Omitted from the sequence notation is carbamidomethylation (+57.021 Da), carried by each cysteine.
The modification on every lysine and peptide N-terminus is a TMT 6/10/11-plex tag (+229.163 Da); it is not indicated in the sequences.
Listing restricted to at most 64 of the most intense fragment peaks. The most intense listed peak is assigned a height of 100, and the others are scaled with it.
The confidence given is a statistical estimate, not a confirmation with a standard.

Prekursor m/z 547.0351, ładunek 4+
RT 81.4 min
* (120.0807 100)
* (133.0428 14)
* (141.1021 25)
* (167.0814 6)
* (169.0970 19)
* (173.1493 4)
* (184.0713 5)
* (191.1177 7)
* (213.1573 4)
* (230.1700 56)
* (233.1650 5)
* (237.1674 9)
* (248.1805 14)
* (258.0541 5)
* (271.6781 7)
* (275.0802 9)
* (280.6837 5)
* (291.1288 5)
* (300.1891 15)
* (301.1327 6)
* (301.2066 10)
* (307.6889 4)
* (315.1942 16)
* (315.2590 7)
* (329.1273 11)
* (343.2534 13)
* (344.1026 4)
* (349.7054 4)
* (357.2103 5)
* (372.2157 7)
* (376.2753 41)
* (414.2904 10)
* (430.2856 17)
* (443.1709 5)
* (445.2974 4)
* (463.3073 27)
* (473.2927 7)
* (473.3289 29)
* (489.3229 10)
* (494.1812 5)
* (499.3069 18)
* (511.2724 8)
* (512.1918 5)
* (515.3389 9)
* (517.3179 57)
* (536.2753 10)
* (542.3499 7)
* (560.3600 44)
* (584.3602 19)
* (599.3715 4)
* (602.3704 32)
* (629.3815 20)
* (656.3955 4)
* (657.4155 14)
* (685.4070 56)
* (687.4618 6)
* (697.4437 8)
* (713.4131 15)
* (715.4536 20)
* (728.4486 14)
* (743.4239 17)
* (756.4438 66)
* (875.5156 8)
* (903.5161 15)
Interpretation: LSSPAAFLPACNS(ph)PSK (99%)
PTMs: phosphorylation on S13 | Molecular formula: C88[13C]8H156N21[15N]2O30PS | Calculated monoisotopic mass: 2184.1056 Da | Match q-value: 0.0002 | From protein: C2 domain-containing protein 5 (C2CD5, Q86YS7) | Protein positions: 248-263 | Order taken from the database: P4-A5, L8-S13
Peak identities: imm. F 120.0807; imm. C(cam) 133.0428; int PA-CO 141.1021; int PA 169.0970; whole tag 230.1700; y(3)-H2O++ 271.6781; int CN 275.0802; y(3)++ 280.6837; y(4)-H3PO4++ 315.1942; a(1) 315.2590; int PAC 329.1273; b(1) 343.2534; y(5)-H3PO4++ 372.2157; y(1) 376.2753; b(2) 430.2856; int PACN 443.1709; y(2)-H2O 445.2974; y(2) 463.3073; a(3) 489.3229; b(3)-H2O 499.3069; b(3) 517.3179; y(8)-H3PO4++ 536.2753; y(3)-H2O 542.3499; y(3) 560.3600; y(4)-H3PO4 629.3815; a(5) 657.4155; b(5) 685.4070; a(6) 728.4486; y(5)-H3PO4 743.4239; b(6) 756.4438; a(7) 875.5156; b(7) 903.5161

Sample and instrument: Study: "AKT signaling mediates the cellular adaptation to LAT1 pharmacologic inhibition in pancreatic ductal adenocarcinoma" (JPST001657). The biological material was derived from Homo sapiens. Digestion of the proteins employed trypsin. Instrument of acquisition: Q Exactive.